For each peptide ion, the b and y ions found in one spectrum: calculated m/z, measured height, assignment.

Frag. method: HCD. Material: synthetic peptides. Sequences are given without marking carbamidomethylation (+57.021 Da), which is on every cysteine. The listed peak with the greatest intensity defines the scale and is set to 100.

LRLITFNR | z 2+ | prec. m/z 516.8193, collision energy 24
175.119 68 y1
270.192 51 b2
289.162 4 y2
383.277 10 b3
436.230 11 y3
460.277 21 y7^2+
496.361 31 b4
537.278 37 y4
597.408 22 b5
650.362 32 y5
744.477 16 b6
763.446 100 y6
858.520 58 b7

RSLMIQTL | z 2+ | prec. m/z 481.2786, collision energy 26
132.102 29 y1
233.150 54 y2
301.178 9 b5^2+
357.224 5 b3
361.208 5 y3
365.207 11 b6^2+
415.731 14 b7^2+
488.265 44 b4
601.349 68 b5
729.408 100 b6
830.455 25 b7

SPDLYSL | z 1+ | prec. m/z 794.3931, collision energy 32
185.092 8 b2
219.134 5 y2
300.119 100 b3
382.197 3 y3
413.203 54 b4
576.266 15 b5
663.298 3 b6
707.361 3 y6

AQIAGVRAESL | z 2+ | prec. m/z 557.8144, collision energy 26
132.102 3 y1
200.103 100 b2
219.134 10 y2
313.187 28 b3
384.224 8 b4
441.246 1 b5
458.267 5 y9^2+
492.267 1 b10^2+
522.296 2 y10^2+
575.315 8 y5
674.383 4 y6
696.415 2 b7
731.405 39 y7
767.452 1 b8
802.442 68 y8
896.495 8 b9
915.526 62 y9
983.527 2 b10

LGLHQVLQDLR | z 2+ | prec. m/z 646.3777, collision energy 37
171.113 4 b2
175.119 36 y1
288.203 100 y2
403.230 5 y3
421.256 10 b4
504.783 12 y8^2+
531.289 7 y4
549.314 11 b5
589.836 3 y10^2+
644.373 20 y5
648.383 8 b6
743.441 34 y6
761.467 2 b7
871.500 39 y7
1004.552 3 b9
1008.559 10 y8
1121.643 1 y9

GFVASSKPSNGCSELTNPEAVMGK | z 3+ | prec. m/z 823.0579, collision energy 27
147.113 3 y1
204.134 23 y2
205.097 58 b2
304.166 68 b3
335.175 47 y3
366.191 13 y7^2+
375.203 21 b4
423.213 3 y8^2+
434.243 20 y4
462.235 10 b5
473.737 3 y9^2+
505.280 16 y5
530.279 3 y10^2+
549.267 6 b6
596.774 2 b12^2+
634.323 4 y6
677.362 10 b7
704.812 10 b14^2+
731.376 100 y7
761.354 4 b15^2+
803.864 2 y15^2+
811.878 9 b16^2+
845.419 47 y8
868.899 3 b17^2+
895.906 19 y17^2+
946.466 77 y9
959.953 8 y18^2+
975.489 5 b10
981.947 2 b19^2+
1003.470 16 y19^2+
1032.511 9 b11
1046.985 48 y20^2+
1059.550 30 y10
1067.000 4 b21^2+
1082.504 64 y21^2+
1132.038 20 y22^2+
1188.593 12 y11
1192.542 7 b12
1275.625 20 y12
1279.574 5 b13
1408.616 12 b14
1435.656 3 y13
1521.700 4 b15
1622.748 2 b16
1736.791 4 b17
1790.805 4 y17

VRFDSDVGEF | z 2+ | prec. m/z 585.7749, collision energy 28
166.086 100 y1
256.177 3 b2
295.129 5 y2
352.150 6 y3
360.669 3 b6^2+
410.203 3 b7^2+
438.714 6 b8^2+
451.219 2 y4
503.235 3 b9^2+
518.272 4 b4
605.304 2 b5
720.331 36 b6
819.400 36 b7
876.421 36 b8
1005.464 51 b9